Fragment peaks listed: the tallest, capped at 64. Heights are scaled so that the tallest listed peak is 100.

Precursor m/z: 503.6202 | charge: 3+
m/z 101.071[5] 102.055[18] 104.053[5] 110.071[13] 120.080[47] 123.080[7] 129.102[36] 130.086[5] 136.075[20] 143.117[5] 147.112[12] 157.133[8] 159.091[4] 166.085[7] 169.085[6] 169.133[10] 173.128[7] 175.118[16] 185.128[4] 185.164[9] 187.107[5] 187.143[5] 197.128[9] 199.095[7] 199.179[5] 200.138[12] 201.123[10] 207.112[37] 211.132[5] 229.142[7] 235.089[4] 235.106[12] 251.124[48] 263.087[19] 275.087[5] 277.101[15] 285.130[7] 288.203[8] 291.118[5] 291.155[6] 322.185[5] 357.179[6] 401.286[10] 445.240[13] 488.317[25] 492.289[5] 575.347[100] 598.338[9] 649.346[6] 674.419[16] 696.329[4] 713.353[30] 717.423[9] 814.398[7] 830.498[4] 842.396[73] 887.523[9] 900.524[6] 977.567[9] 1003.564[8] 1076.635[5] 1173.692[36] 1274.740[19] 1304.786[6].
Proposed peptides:
#1 SFTPVFLGSALKNK (prob. 0.99)
Theoretical neutral mass: 1507.8399 Da | Error: -0.7 ppm | Backbone bonds with an ion: 7 of 13 | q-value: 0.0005 | Precursor neutral mass: 1507.839 Da
Annotated peaks: y1 = 147.11; y7 = 717.42; y8 = 830.50; y9 = 977.57; y10 = 1076.64; y11 = 1173.69; y12 = 1274.74; b2 = 235.11; y1-H2O = 129.10; y1-NH3 = 130.09; y6-NH3++ = 322.19; a2 = 207.11; internal FTPV = 445.24; imm(F) = 120.08

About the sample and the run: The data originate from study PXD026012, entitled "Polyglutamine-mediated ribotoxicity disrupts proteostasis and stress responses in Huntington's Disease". Species listed for the study: Homo sapiens and Mus musculus. The sample: method: HCD, Orbitrap MS/MS peak list (MaxQuant). The peptides come from proteins digested with trypsin. Note that fragments of known charge are reported as if singly charged.